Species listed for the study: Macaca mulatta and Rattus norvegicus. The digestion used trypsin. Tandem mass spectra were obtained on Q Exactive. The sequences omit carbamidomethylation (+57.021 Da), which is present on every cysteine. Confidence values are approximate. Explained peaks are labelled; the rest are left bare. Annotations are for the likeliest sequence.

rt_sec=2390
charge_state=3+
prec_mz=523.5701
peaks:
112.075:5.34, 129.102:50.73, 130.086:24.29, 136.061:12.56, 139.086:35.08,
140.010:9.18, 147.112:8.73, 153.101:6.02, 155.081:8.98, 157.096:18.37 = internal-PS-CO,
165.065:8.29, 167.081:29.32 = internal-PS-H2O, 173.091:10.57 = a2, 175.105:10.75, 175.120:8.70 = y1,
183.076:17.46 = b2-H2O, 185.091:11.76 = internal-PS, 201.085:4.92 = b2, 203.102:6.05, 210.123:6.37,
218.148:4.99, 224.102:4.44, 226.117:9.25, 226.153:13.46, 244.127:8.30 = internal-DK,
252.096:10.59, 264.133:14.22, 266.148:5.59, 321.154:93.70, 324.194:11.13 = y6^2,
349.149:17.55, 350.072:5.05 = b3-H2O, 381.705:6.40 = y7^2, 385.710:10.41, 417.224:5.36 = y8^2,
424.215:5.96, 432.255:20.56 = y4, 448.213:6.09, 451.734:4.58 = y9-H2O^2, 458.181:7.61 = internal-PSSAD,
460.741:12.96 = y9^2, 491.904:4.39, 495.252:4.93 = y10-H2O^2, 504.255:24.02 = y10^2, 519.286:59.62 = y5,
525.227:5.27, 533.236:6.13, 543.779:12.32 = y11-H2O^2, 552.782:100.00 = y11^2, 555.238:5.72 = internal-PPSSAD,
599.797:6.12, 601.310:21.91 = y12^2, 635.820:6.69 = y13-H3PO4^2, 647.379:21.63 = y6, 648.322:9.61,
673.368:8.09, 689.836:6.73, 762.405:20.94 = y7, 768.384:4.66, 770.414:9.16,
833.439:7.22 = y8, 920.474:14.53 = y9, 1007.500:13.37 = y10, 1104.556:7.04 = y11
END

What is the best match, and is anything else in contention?
EAS[Phospho]PPSSADKSGLSR
Reliability: 99%

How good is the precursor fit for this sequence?
Using the theoretical m/z of 523.5699, one obtains an error of +0.3 ppm.

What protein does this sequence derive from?
Microtubule-associated protein 2 (Map2, P15146, Rattus norvegicus), residues 937 to 951.